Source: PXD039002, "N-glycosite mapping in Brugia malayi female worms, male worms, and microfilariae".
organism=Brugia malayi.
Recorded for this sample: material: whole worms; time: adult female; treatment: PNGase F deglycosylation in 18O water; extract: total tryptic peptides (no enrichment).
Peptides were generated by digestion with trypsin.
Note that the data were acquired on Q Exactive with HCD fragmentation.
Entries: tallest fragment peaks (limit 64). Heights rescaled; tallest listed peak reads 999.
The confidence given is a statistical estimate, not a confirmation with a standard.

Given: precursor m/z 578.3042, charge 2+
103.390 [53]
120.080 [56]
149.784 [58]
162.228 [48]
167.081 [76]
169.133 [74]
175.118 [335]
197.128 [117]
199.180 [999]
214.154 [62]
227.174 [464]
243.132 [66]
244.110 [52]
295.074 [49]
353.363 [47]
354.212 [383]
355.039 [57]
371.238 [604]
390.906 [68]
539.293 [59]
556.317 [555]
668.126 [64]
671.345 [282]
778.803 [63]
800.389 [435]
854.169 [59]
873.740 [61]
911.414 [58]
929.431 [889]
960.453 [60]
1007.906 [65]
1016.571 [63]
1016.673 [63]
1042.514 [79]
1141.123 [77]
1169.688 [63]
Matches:
- LLEEDGQPVR: very high
Elemental formula: C49H82N14O18 | Bonds covered: 7 of 9 | Order not shown by the fragments: G6-Q7, P8-V9
What each peak is: a2 (199.180) | y8 (929.431) | y3 (371.238) | y5 (556.317) | b2 (227.174) | y7 (800.389) | y3-NH3 (354.212) | y1 (175.118) | y6 (671.345) | int(PV) (197.128) | y9 (1042.514) | int(PV-CO) (169.133) | int(LE) (243.132) | y5-NH3 (539.293) | y8-H2O (911.414)